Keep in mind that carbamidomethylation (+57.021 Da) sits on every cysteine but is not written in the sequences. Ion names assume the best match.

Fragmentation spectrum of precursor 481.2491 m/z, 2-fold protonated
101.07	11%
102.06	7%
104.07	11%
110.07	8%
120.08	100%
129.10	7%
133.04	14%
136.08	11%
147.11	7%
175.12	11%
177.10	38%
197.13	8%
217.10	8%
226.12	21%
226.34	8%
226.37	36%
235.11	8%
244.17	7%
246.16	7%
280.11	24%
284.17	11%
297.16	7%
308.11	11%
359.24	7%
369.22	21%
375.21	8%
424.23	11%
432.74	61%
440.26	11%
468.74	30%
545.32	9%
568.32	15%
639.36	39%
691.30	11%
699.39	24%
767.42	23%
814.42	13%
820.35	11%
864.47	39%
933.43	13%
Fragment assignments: 120.08 is imm. F; 699.39 is y6; 814.42 is y7; 175.12 is y1; 545.32 is y4; 235.11 is a2; 359.24 is y3; 246.16 is y2
Putative peptide: FDGPWIAR [95%]
Mods: none
Chemical formula: C46H64N12O11
Precursor mass error: +2.0 ppm
Explained intensity: 25%
Backbone bonds with an ion: 6 of 7
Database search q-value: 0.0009
Protein: Unconventional myosin-VI (MYO6, Q9UM54)
Precursor neutral mass: 960.484 Da
Order not fixed by the main ion series: G3-P4

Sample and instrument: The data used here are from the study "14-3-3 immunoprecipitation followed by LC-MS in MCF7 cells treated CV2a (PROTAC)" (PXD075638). The material is from Homo sapiens. The sample: strain: MCF7; material: cells; extract: pan-14-3-3 immunoprecipitation. The proteins were cleaved with trypsin. The mass spectrometer used was Orbitrap Exploris 480, with HCD as the fragmentation method.